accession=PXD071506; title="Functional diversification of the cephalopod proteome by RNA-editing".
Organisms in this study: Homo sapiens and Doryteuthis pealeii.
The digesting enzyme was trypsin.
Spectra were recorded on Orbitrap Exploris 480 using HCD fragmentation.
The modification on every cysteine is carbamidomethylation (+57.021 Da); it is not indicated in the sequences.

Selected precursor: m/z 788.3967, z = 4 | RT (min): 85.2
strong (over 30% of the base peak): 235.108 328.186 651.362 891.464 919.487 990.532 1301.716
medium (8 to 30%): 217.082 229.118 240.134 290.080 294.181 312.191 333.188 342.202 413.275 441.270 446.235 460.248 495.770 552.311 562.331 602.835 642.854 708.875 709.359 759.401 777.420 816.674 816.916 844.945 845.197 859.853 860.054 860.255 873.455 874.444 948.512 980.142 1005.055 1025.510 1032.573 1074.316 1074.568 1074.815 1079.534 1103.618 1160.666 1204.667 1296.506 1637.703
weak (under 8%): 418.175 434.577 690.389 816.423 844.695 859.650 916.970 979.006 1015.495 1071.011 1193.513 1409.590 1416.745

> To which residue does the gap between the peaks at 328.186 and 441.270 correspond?
gap=113.084; residue=leucine or isoleucine (L/I); residue mass=113.084

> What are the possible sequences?
LVDIICEKMSESLDTDPTLVNSQTKGTR
Conf.: confident, 99%

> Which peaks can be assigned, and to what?
- 217.082: internal-SE
- 229.118: internal-DI
- 290.080: internal-CE
- 294.181: internal-PTL-H2O
- 312.191: internal-PTL
- 328.186: b3
- 333.188: y3
- 342.202: internal-DII
- 413.275: a4
- 418.175: internal-CEK
- 434.577: y12+++
- 441.270: b4
- 446.235: y8++
- 495.770: y9++
- 552.311: y10++
- 562.331: y5
- 602.835: y11++
- 642.854: y12-NH3++
- 651.362: y12++
- 690.389: y6
- 708.875: y13++
- 759.401: y14++
- 777.420: y7
- 816.916: y15++
- 873.455: y16++
- 874.444: y8-NH3
- 891.464: y8
- 916.970: y17++
- 980.142: y26+++
- 990.532: y9
- 1103.618: y10
- 1204.667: y11
- 1301.716: y12
- 1416.745: y13

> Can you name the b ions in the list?
b3 and b4.

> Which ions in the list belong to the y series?
y3, y5, y6, y7, y8, y9, y10, y11, y12, y13, y14, y15, y16, y17 and y26.